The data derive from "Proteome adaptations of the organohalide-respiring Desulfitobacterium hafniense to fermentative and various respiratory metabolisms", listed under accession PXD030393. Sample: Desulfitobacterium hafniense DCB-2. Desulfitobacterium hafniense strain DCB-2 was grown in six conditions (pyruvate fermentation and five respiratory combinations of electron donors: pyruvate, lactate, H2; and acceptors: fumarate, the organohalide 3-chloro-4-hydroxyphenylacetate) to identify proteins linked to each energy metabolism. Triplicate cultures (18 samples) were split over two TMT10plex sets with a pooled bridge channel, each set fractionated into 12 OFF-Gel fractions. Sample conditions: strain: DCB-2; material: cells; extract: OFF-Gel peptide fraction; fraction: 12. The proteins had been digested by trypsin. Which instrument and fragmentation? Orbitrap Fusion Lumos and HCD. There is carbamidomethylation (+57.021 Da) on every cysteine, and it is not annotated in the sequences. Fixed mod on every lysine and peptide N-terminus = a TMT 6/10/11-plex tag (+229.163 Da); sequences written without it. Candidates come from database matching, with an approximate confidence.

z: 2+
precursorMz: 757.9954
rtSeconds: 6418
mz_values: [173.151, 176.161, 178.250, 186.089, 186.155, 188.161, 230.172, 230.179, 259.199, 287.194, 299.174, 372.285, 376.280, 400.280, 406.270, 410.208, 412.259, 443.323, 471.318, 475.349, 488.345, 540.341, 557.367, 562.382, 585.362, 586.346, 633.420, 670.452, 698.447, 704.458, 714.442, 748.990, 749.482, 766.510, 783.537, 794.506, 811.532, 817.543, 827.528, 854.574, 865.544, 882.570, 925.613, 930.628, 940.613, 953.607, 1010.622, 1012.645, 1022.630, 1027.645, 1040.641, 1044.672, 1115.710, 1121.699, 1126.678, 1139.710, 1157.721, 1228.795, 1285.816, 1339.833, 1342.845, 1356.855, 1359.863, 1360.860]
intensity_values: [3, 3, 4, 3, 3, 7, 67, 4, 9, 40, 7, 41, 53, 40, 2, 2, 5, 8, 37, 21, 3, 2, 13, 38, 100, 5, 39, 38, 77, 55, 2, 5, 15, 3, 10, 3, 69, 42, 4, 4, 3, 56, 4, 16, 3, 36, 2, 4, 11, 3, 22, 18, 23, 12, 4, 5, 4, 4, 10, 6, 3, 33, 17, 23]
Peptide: GIANLLAASVK (confidence 99%)
Molecular formula: C63[13C]8H125N15[15N]2O18 | Monoisotopic mass: 1513.9598 Da | Error: +10.9 ppm | Cleavages seen: 10 of 10 | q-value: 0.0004 | Protein's organism: Desulfitobacterium hafniense | Neutral mass: 1513.976 Da | Residues the ladder does not order: none
Marked peaks: 186.089: int. AN | 230.172: cleaved tag | 259.199: a1 | 287.194: b1 | 299.174: int. IAN | 372.285: a2 | 376.280: y1 | 400.280: b2 | 412.259: int. IANL | 443.323: a3 | 471.318: b3 | 475.349: y2 | 557.367: a4 | 562.382: y3 | 585.362: b4 | 633.420: y4 | 670.452: a5 | 698.447: b5 | 704.458: y5 | 748.990: prec-H2O^2 | 749.482: prec-NH3^2 | 783.537: a6 | 794.506: b6-NH3 | 811.532: b6 | 817.543: y6 | 854.574: a7 | 865.544: b7-NH3 | 882.570: b7 | 925.613: a8 | 930.628: y7 | 953.607: b8 | 1012.645: a9 | 1022.630: b9-H2O | 1027.645: y8-NH3 | 1040.641: b9 | 1044.672: y8 | 1115.710: y9 | 1121.699: b10-H2O | 1139.710: b10 | 1228.795: y10